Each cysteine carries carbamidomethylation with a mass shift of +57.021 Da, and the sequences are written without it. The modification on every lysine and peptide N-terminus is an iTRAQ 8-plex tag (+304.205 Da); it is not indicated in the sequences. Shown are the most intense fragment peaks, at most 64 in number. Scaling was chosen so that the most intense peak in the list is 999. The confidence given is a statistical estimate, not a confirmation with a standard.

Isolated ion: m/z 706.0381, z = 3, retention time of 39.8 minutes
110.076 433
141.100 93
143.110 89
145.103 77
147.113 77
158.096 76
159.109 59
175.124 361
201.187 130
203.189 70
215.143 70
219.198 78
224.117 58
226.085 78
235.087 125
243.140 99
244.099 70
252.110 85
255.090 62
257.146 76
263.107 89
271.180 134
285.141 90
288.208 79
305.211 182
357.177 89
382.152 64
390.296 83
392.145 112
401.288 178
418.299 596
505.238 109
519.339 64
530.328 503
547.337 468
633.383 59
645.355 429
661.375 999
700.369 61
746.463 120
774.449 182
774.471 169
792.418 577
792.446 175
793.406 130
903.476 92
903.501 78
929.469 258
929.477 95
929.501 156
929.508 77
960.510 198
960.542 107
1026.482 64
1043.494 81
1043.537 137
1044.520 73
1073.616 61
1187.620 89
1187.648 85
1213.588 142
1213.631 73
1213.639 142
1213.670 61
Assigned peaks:
661.375,b3+
418.299,b1+
792.418,y6+
530.328,y4+
547.337,b2+
645.355,y5+
305.211,intact tag
401.288,y3+
774.471,b4+
1043.537,y8+
271.180,y2-NH3+
392.145,int FDE
960.542,b6+
929.477,y7+
357.177,int ENI
1187.648,b8+
252.110,int NH
390.296,a1+
288.208,y2+
903.501,b5+
1213.631,y10+
519.339,a2+
1026.482,y8-NH3+
1073.616,b7+
700.369,prec-NH3+++
633.383,a3+
Leading candidate: IENIEGLNHFDEILR
Assignment confidence: 99%
Modifications: only the fixed ones | Molecular formula: C87[13C]7H150N25[15N]O29 | Calculated mass: 2115.1267 Da | Order taken from the database: L14-R15

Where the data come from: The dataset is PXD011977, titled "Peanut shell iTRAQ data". The sample is from Arachis hypogaea. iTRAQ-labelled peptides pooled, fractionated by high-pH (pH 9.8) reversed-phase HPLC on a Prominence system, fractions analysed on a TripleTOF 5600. Conditions of this sample: run type: fraction series; material: shell; extract: high-pH reversed-phase peptide fraction; itraq channels: mixed treatment conditions. Proteins were subjected to digestion with trypsin. Analysis was carried out on TripleTOF 5600.